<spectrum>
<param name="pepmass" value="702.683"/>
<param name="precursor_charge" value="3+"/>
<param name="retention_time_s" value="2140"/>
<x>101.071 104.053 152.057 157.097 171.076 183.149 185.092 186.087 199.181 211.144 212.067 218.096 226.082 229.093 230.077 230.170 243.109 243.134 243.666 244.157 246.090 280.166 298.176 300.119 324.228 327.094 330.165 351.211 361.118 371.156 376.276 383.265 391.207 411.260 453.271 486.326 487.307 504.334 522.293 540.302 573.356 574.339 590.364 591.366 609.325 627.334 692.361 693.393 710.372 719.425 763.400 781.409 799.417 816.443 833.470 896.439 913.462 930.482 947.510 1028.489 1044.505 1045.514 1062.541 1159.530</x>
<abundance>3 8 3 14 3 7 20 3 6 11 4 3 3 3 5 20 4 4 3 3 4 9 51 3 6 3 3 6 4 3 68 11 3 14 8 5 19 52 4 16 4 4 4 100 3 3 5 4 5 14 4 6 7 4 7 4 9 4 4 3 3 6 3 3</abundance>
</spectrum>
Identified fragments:
- y3, 591.366
- y1, 376.276
- y2, 504.334
- b3, 298.176
- b2, 185.092
- whole tag, 230.170
- y2-17, 487.307
- b5, 540.302
- a2, 157.097
- b4, 411.260
- y4, 719.425
- int(PL), 211.144
- a4, 383.265
- b9, 913.462
- b3-18, 280.166
- immonium M, 104.053
- int(PLIE), 453.271
- b8, 799.417
- int(PL-28), 183.149
- y5, 833.470
- b8-18, 781.409
- y4-18^2, 351.211
- y7-17, 1045.514
- int(PLI), 324.228
- b7-18, 710.372
- int(DN), 230.077
- y2-18, 486.326
- y6-17, 930.482
- y5-17, 816.443
- y3-18, 573.356
- int(NMD), 361.118
- y3-17, 574.339
- y6, 947.510
- b5-18, 522.293
- int(NQ), 243.109
- b9-17, 896.439
- int(NM), 246.090
- int(IE), 243.134
- y7, 1062.541
- b6, 627.334
- int(AN), 186.087
- immonium Q, 101.071
- b11, 1159.530
- int(NM-28), 218.096
- int(IES), 330.165
- int(NN), 229.093
- b10, 1044.505
- b6-18, 609.325
- y2-17^2, 244.157
Top candidate: SPLIESTANMDNNQSQK(tmt) [0.99]
Mods: a TMT 6/10/11-plex tag on K17
Formula: C83[13C]4H145N24[15N]O33S
Theoretical neutral mass: 2105.0262 Da
Explained intensity: 92%
Protein match: Protein phosphatase 1 regulatory subunit 12A (PPP1R12A, O14974)
Stretches of unproven order: S1-P2, T7-A8

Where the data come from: The sample was sourced from Homo sapiens. The sample: material: pituitary tumour tissue; clinical group: non-functioning pituitary tumour; extract: TiO2 phosphopeptide enrichment; tmt channels: non-invasive/non-recurrent (126), invasive (127, 129), recurrent (130); fraction: bRPLC fraction 7. Protease: trypsin. MS2 spectra: HCD, acquired on LTQ Orbitrap.